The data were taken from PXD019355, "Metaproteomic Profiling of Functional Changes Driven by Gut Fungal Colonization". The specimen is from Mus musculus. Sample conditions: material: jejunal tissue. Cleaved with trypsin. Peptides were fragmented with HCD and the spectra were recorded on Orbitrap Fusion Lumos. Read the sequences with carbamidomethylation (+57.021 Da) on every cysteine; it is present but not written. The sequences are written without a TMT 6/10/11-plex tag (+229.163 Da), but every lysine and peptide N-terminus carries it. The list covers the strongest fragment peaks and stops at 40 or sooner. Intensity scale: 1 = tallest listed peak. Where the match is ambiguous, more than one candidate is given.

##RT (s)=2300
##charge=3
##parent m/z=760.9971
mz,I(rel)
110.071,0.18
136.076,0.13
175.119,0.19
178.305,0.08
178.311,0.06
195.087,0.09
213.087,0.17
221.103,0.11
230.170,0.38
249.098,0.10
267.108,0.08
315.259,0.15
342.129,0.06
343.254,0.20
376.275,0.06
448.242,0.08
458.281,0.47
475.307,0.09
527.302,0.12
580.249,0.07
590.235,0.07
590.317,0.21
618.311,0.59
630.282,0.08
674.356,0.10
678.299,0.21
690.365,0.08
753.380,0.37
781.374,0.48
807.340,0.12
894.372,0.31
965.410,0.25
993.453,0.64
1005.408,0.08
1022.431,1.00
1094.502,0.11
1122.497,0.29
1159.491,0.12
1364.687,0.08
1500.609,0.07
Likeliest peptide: IDCYPDEHGASEANCSAR
How sure: very high
Modified residues: only the fixed ones
Share of listed intensity explained: 89%
Backbone bonds with an ion: 12 of 17
Protein: Sucrase-isomaltase, intestinal (Mgam, A0A571BF69)
Taxon: Mus musculus
Fragment matches: y10 (1022.431); b6 (993.453); b3 (618.311); b4 (781.374); b2 (458.281); intact tag (230.170); a4 (753.380); y8 (894.372); b7 (1122.497); y9 (965.410); y6 (678.299); a3 (590.317); b1 (343.254); y1 (175.119); imm(H) (110.071); PD internal (213.087); a1 (315.259); imm(Y) (136.076); y7 (807.340); y11 (1159.491); a7 (1094.502); EH-H2O internal (249.098); HG internal (195.087); EH internal (267.108); b8 2+ (630.282); y10-NH3 (1005.408); y14 (1500.609); y5-NH3 (590.235); y11 2+ (580.249); PDE internal (342.129)